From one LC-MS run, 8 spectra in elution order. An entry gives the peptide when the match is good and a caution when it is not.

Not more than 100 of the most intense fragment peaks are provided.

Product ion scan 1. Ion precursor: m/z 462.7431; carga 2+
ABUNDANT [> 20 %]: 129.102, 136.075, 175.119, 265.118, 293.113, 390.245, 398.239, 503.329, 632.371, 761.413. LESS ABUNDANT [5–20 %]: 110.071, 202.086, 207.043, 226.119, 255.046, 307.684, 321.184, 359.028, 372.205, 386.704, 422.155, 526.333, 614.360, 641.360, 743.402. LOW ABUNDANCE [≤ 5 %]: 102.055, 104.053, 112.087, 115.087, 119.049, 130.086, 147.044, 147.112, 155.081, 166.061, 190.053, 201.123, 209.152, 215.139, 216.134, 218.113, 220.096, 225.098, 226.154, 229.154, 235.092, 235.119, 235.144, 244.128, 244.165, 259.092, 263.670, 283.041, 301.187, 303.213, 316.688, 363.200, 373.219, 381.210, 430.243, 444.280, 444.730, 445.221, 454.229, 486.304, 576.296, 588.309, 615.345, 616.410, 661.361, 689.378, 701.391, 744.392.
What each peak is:
| m/z | ion |
|---|---|
| 136.08 | Y immonium |
| 632.37 | y5 |
| 265.12 | a2 |
| 761.41 | y6 |
| 503.33 | y4 |
| 293.11 | b2 |
| 175.12 | y1 |
| 390.25 | y3 |
| 372.21 | y6-H2O²⁺ |
| 422.16 | b3 |
| 614.36 | y5-H2O |
| 307.68 | y5-H2O²⁺ |
| 743.40 | y6-H2O |
| 102.06 | E immonium |
| 303.21 | y2 |
| 381.21 | y6²⁺ |
| 615.35 | y5-NH3 |
| 373.22 | y3-NH3 |
| 216.13 | internal SK |
| 316.69 | y5²⁺ |
| 259.09 | internal Q(+0.98)E |
| 744.39 | y6-NH3 |
| 454.23 | precursor-NH3²⁺ |
| 112.09 | R-NH3 immonium |
| 201.12 | internal IS |
| 486.30 | y4-NH3 |
Best match: YQ(+0.98)EISKR (prob. 99%)
Formula: C40H65N11O14 | Protein: NADH dehydrogenase [ubiquinone] 1 alpha subcomplex subunit 7 (NDUFA7, O95182) | Observed mass: 923.472 Da

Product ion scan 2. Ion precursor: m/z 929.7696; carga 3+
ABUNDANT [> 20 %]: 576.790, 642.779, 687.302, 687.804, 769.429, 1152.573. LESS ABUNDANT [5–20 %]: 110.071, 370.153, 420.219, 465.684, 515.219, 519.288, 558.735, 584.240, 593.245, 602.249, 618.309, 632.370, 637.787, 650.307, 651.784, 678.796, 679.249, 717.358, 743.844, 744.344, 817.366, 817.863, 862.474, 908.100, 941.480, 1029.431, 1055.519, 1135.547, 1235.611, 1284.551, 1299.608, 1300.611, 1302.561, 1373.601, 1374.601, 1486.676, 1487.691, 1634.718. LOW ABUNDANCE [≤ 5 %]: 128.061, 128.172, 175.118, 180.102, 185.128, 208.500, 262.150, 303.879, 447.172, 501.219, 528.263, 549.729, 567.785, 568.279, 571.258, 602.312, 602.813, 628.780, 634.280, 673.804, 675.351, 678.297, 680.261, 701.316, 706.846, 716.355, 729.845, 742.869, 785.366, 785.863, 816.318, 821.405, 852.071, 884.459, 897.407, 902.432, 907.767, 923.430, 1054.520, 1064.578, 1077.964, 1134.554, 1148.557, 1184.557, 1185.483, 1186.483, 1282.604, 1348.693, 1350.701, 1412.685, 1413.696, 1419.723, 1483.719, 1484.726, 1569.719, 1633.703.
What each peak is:
| m/z | ion |
|---|---|
| 1152.57 | y11 |
| 687.80 | b13²⁺+i |
| 687.30 | b13²⁺ |
| 576.79 | y11²⁺ |
| 642.78 | b12-H2O²⁺ |
| 769.43 | y7 |
| 908.10 | precursor-CH4SO³⁺+i |
| 593.25 | b11-H2O²⁺ |
| 1235.61 | y12-CH4SO |
| 651.78 | b12²⁺ |
| 1300.61 | y12+i |
| 744.34 | b14²⁺+i |
| 1299.61 | y12 |
| 519.29 | y5 |
| 602.25 | b11²⁺ |
| 817.86 | b15²⁺+i |
| 420.22 | y4 |
| 650.31 | y12²⁺ |
| 1374.60 | b13+i |
| 1373.60 | b13 |
| 515.22 | b9²⁺ |
| 1487.69 | b14+i |
| 743.84 | b14²⁺ |
| 941.48 | y9 |
| 110.07 | H immonium |
| 618.31 | y12-CH4SO²⁺ |
| 1486.68 | b14 |
| 1302.56 | b12 |
| 558.74 | b10²⁺ |
| 1055.52 | y10 |
| 817.37 | b15²⁺ |
| 1135.55 | y11-NH3 |
| 632.37 | y6 |
| 1029.43 | b9 |
| 465.68 | b8²⁺ |
| 1634.72 | b15+i |
| 1284.55 | b12-H2O |
| 370.15 | b3 |
| 678.80 | b13-NH3²⁺ |
| 1484.73 | y14+i |
| 678.30 | b13-H2O²⁺ |
| 1348.69 | y13-CH4SO |
| 175.12 | y1 |
| 1413.70 | y13+i |
| 816.32 | b7 |
| 1633.70 | b15 |
| 1134.55 | y11-H2O |
| 907.77 | precursor-CH4SO³⁺ |
| 1419.72 | y14-CH4SO |
| 262.15 | y2 |
| 1483.72 | y14 |
| 568.28 | y11-NH3²⁺ |
| 1412.69 | y13 |
| 706.85 | y13²⁺ |
| 1569.72 | b15-CH4SO |
| 549.73 | b10-H2O²⁺ |
| 923.43 | precursor-NH3³⁺ |
| 884.46 | y8 |
| 1186.48 | b11-H2O+i |
| 567.79 | y11-H2O²⁺ |
| 528.26 | y10²⁺ |
| 185.13 | internal AI |
| 1185.48 | b11-H2O |
| 447.17 | internal HGHD |
Best match: TMHGHDHNVSSVAIM(+15.99)PNGDHIVSASR picked at isotope +2 (prob. 99%)
Formula: C114H181N39O39S2 | Protein: Platelet-activating factor acetylhydrolase IB subunit beta (PAFAH1B1, P43034) | Observed mass: 2786.287 Da (M+2 peak)

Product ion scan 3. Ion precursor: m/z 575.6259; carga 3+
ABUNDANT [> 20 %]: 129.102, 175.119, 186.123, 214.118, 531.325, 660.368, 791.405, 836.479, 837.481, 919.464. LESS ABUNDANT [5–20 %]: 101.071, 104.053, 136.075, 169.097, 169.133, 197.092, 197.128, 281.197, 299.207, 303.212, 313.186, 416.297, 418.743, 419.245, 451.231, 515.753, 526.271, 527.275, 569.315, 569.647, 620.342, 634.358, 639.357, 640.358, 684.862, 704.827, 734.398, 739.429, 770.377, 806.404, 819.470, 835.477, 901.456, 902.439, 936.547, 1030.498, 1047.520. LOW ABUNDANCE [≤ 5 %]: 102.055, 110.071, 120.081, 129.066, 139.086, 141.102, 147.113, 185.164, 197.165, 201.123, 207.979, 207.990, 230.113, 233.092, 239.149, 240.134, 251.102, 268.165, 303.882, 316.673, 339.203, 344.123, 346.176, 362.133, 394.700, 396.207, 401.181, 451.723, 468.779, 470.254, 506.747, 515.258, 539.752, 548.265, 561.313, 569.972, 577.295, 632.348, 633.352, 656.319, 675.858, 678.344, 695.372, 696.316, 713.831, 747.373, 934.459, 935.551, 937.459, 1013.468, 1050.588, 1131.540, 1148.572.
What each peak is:
| m/z | ion |
|---|---|
| 791.41 | y6 |
| 660.37 | y5 |
| 186.12 | b2 |
| 919.46 | y7 |
| 175.12 | y1 |
| 531.33 | y4 |
| 101.07 | Q immonium |
| 136.08 | Y immonium |
| 416.30 | y3 |
| 902.44 | y7-NH3 |
| 1047.52 | y8 |
| 104.05 | M immonium |
| 770.38 | y12²⁺ |
| 169.10 | b2-NH3 |
| 1030.50 | y8-NH3 |
| 515.75 | y8-NH3²⁺ |
| 704.83 | y11-H2O²⁺ |
| 299.21 | b3 |
| 806.40 | b7 |
| 303.21 | y2 |
| 281.20 | b3-H2O |
| 901.46 | y7-H2O |
| 451.23 | y7-H2O²⁺ |
| 141.10 | b3-H2O²⁺ |
| 451.72 | y7-NH3²⁺ |
| 678.34 | b6 |
| 1148.57 | y9 |
| 934.46 | b8 |
| 394.70 | b7-H2O²⁺ |
| 713.83 | y11²⁺ |
| 515.26 | y8-H2O²⁺ |
| 102.06 | E immonium |
| 1131.54 | y9-NH3 |
| 396.21 | y6²⁺ |
| 577.30 | b5 |
| 656.32 | y10²⁺ |
Best match: GKLS(+27.99)YTQQMEDLKR (prob. 90%)
Formula: C73H121N21O25S | Protein: Myosin-6 (MYH6, P13533) | Observed mass: 1723.856 Da

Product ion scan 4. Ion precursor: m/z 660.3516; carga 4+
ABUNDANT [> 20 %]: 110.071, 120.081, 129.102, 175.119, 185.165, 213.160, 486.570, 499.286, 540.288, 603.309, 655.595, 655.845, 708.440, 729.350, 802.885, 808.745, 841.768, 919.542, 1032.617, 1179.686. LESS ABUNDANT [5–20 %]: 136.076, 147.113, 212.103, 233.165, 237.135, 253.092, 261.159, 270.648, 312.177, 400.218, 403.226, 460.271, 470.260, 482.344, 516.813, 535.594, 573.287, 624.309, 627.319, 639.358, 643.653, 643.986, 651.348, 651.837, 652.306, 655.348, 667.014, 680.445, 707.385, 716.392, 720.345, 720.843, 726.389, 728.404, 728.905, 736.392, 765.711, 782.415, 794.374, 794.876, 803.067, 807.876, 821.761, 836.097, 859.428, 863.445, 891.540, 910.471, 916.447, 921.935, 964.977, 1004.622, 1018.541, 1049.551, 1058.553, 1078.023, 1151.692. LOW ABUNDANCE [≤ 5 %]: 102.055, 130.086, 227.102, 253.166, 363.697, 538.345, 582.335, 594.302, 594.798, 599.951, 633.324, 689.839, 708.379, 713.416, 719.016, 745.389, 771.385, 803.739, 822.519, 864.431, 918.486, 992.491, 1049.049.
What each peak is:
| m/z | ion |
|---|---|
| 729.35 | y12²⁺ |
| 603.31 | y10²⁺ |
| 802.89 | y13²⁺ |
| 919.54 | b8 |
| 120.08 | F immonium |
| 655.85 | precursor-NH3⁴⁺+i |
| 185.17 | a2 |
| 708.44 | b6 |
| 110.07 | H immonium |
| 175.12 | y1 |
| 808.75 | y20³⁺ |
| 486.57 | y12³⁺ |
| 1032.62 | b9 |
| 655.60 | precursor-NH3⁴⁺ |
| 841.77 | y21³⁺ |
| 540.29 | y4 |
| 213.16 | b2 |
| 1179.69 | b10 |
| 643.99 | y16³⁺+i |
| 859.43 | y14²⁺ |
| 720.84 | y12-NH3²⁺ |
| 1004.62 | a9 |
| 535.59 | y13³⁺ |
| 707.39 | b12-H2O²⁺ |
| 460.27 | b8²⁺ |
| 270.65 | y4²⁺ |
| 233.17 | b4-NH3²⁺ |
| 1151.69 | a10 |
| 720.35 | y12-H2O²⁺ |
| 643.65 | y16³⁺ |
| 482.34 | b4 |
| 726.39 | y6 |
| 403.23 | y3 |
| 964.98 | y16²⁺ |
| 655.35 | precursor-H2O⁴⁺ |
| 863.45 | y7 |
| 639.36 | y5 |
| 1078.02 | y18²⁺ |
| 516.81 | b9²⁺ |
| 1049.55 | b18²⁺+i |
| 916.45 | y15²⁺ |
| 573.29 | y14³⁺ |
| 261.16 | internal LF |
| 212.10 | internal PN |
| 680.45 | a6 |
| 794.88 | y13-NH3²⁺+i |
| 652.31 | y11-NH3²⁺ |
| 736.39 | b13-NH3²⁺ |
| 237.14 | internal VH |
| 253.09 | internal HD |
| 891.54 | a8 |
| 794.37 | y13-NH3²⁺ |
| 716.39 | b12²⁺ |
| 745.39 | b19³⁺ |
| 363.70 | y6²⁺ |
| 708.38 | y6-H2O |
| 1049.05 | b18²⁺ |
| 992.49 | y8 |
| 719.02 | y18³⁺ |
| 594.80 | y10-NH3²⁺ |
| 594.30 | y10-H2O²⁺ |
| 102.06 | E immonium |
| 227.10 | internal PE |
Best match: IVIRPEPNLFHDGREHSVHVER picked at isotope +2 (prob. 99%)
Formula: C116H182N38O33 | Protein: Laminin subunit alpha-2 (LAMA2, P24043) | Observed mass: 2637.377 Da (M+2 peak)

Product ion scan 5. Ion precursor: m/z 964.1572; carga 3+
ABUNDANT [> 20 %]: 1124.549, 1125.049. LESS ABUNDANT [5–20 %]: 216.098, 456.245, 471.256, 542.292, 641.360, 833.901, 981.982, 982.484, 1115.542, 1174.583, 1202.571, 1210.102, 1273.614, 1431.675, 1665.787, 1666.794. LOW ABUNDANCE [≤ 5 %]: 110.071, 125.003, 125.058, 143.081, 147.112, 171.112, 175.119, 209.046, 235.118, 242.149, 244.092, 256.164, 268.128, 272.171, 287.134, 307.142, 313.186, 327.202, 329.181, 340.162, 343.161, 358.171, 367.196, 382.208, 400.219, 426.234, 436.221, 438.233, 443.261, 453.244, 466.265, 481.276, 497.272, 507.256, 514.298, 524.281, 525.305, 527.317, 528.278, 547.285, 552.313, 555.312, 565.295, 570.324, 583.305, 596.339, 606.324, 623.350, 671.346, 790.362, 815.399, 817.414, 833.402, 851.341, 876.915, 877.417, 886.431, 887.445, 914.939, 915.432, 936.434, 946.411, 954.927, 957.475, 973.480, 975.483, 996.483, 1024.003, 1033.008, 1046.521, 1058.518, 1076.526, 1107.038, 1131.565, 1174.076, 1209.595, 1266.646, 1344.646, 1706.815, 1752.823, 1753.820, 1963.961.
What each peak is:
| m/z | ion |
|---|---|
| 1125.05 | y24²⁺+i |
| 1124.55 | y24²⁺ |
| 982.48 | y21²⁺+i |
| 1174.58 | y25²⁺+i |
| 542.29 | b6 |
| 1666.79 | y18+i |
| 1665.79 | y18 |
| 1210.10 | y26²⁺+i |
| 641.36 | b7 |
| 981.98 | y21²⁺ |
| 1115.54 | y12 |
| 833.90 | y18²⁺+i |
| 471.26 | b5 |
| 1431.68 | y16 |
| 216.10 | internal ASG |
| 1202.57 | y13 |
| 1273.61 | y14 |
| 524.28 | b6-H2O |
| 400.22 | internal ASQL |
| 453.24 | b5-H2O |
| 340.16 | b4-H2O |
| 815.40 | y8 |
| 833.40 | y18²⁺ |
| 623.35 | b7-H2O |
| 358.17 | b4 |
| 886.43 | y9 |
| 1344.65 | y15 |
| 583.31 | internal PSTPLS |
| 1209.60 | y26²⁺ |
| 1753.82 | y19+i |
| 957.48 | y10 |
| 329.18 | internal SQL |
| 443.26 | a5 |
| 1174.08 | y25²⁺ |
| 1024.00 | y22-NH3²⁺ |
| 143.08 | b2 |
| 1752.82 | y19 |
| 272.17 | y2 |
| 877.42 | y19²⁺+i |
| 313.19 | internal QLA |
| 110.07 | H immonium |
| 175.12 | y1 |
| 287.13 | internal ASQ |
| 514.30 | a6 |
| 1058.52 | y11 |
| 876.92 | y19²⁺ |
| 671.35 | y6 |
Best match: AASQLAVPSTPLSPHSAASGTAAGSQPSSPR picked at isotope +2 (prob. 99%)
Formula: C121H198N38O44 | Protein: Ubiquitin conjugation factor E4 B (UBE4B, O95155) | Observed mass: 2889.450 Da (M+2 peak)

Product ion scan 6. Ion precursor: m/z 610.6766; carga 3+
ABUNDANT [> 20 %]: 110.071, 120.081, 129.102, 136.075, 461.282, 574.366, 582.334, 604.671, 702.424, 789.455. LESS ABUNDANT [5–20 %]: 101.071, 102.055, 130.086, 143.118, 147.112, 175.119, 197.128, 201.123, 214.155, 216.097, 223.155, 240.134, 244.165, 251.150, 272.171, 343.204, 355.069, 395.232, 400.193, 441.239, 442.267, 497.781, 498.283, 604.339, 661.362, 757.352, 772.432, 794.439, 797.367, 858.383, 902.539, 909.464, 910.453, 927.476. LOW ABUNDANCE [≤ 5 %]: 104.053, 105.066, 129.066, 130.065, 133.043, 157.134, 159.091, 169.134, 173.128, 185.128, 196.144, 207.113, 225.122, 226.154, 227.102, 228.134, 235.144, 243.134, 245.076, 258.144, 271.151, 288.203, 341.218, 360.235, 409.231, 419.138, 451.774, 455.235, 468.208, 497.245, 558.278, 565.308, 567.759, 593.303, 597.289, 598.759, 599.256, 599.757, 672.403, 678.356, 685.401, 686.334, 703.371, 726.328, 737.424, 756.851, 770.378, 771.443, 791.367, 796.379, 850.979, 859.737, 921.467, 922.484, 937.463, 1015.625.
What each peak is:
| m/z | ion |
|---|---|
| 789.46 | y7 |
| 129.10 | y1-H2O |
| 574.37 | y5 |
| 604.67 | precursor-NH3³⁺ |
| 702.42 | y6 |
| 461.28 | y4 |
| 902.54 | y8 |
| 910.45 | b8-NH3 |
| 147.11 | y1 |
| 604.34 | precursor-H2O³⁺ |
| 214.16 | a2 |
| 102.06 | E immonium |
| 794.44 | y14²⁺ |
| 797.37 | b7-NH3 |
| 395.23 | y7²⁺ |
| 772.43 | y7-NH3 |
| 130.09 | y1-NH3 |
| 101.07 | a1 |
| 927.48 | b8 |
| 909.46 | b8-H2O |
| 442.27 | internal KEAL |
| 216.10 | internal SQ |
| 201.12 | internal IS |
| 240.13 | internal EK-H2O |
| 796.38 | b7-H2O |
| 685.40 | y6-NH3 |
| 245.08 | internal DE |
| 771.44 | y7-H2O |
| 726.33 | b6-NH3 |
| 258.14 | internal EK |
| 225.12 | b2-NH3 |
| 173.13 | internal IS-CO |
| 455.24 | b8-H2O²⁺ |
| 672.40 | y12²⁺ |
| 451.77 | y8²⁺ |
| 1015.63 | y9 |
| 157.13 | internal AL-CO |
| 185.13 | internal AL |
| 468.21 | b4-H2O |
| 850.98 | y15²⁺ |
| 360.24 | y3 |
| 597.29 | b5-NH3 |
Best match: QLDEKEALISQLTRGK picked at isotope +1 (prob. 99%)
Formula: C78H137N23O27 | Protein: Myosin-7 (MYH7, P12883) | Observed mass: 1829.008 Da (M+1 peak)

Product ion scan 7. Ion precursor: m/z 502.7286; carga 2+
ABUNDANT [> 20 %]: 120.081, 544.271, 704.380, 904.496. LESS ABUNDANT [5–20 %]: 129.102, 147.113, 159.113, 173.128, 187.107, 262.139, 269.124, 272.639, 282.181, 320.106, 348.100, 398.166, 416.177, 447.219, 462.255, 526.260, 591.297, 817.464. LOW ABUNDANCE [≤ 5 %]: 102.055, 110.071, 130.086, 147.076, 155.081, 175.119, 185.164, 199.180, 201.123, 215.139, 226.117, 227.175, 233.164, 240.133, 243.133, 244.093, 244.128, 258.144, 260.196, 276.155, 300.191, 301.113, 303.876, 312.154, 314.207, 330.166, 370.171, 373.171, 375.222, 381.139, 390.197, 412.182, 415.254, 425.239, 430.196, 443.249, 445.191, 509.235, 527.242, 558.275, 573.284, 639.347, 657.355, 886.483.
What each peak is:
| m/z | ion |
|---|---|
| 544.27 | y5 |
| 120.08 | F immonium |
| 398.17 | internal PGNE |
| 447.22 | y4 |
| 272.64 | y5²⁺ |
| 348.10 | b3 |
| 320.11 | a3 |
| 269.12 | internal PGN |
| 129.10 | y1-H2O |
| 526.26 | y5-H2O |
| 147.11 | y1 |
| 657.36 | y6 |
| 390.20 | y3 |
| 527.24 | y5-NH3 |
| 258.14 | y2-H2O |
| 130.09 | y1-NH3 |
| 155.08 | internal PG |
| 276.16 | y2 |
| 373.17 | y3-NH3 |
| 244.09 | internal NE |
| 430.20 | y4-NH3 |
| 301.11 | internal GNE |
| 102.06 | E immonium |
| 639.35 | y6-H2O |
Best match: C(+39.99)GFLPGNEK (prob. 70%); or something unlisted (prob. 30%)
Observed mass: 1003.443 Da

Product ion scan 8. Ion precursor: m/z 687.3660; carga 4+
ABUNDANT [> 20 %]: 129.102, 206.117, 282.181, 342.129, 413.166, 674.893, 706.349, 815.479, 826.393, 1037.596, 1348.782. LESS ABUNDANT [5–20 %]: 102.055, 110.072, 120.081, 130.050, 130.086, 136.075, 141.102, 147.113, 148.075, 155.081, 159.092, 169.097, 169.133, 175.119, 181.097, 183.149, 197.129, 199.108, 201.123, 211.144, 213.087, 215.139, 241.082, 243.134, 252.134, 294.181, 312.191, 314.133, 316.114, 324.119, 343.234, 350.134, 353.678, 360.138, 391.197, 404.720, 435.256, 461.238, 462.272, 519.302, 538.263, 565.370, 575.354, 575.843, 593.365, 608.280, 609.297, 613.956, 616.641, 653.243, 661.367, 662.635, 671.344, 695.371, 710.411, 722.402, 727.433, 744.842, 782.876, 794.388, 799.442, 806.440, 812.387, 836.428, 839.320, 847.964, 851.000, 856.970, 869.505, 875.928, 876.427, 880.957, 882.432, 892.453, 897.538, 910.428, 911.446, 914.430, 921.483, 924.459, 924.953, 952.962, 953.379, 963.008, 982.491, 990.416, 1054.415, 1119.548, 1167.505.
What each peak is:
| m/z | ion |
|---|---|
| 129.10 | y1-H2O |
| 826.39 | y16²⁺ |
| 211.14 | b2-NH3 |
| 727.43 | b7 |
| 102.06 | E immonium |
| 710.41 | b7-NH3 |
| 924.95 | y18²⁺+i |
| 147.11 | y1 |
| 812.39 | y8 |
| 924.46 | y18²⁺ |
| 782.88 | y15²⁺ |
| 897.54 | b9 |
| 952.96 | y19²⁺ |
| 876.43 | y17²⁺+i |
| 616.64 | y18³⁺ |
| 1119.55 | y11 |
| 130.09 | y1-NH3 |
| 110.07 | H immonium |
| 875.93 | y17²⁺ |
| 892.45 | y18-CH4SO²⁺ |
| 982.49 | y10 |
| 609.30 | y6-NH3 |
Best match: VKVASIEIGPVSGQIM(+15.99)HAVGEEGGHVK picked at isotope +2 (prob. 90%)
Formula: C119H198N34O38S | Protein: Titin (TTN, Q8WZ42) | Observed mass: 2745.435 Da (M+2 peak)

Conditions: The sample comes from Homo sapiens. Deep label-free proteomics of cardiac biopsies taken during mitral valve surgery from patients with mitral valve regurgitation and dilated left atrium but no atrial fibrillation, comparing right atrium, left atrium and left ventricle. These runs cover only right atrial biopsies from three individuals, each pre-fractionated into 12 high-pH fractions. Proteolysis was carried out with trypsin. The measurements used Q Exactive as the mass spectrometer and HCD for fragmentation.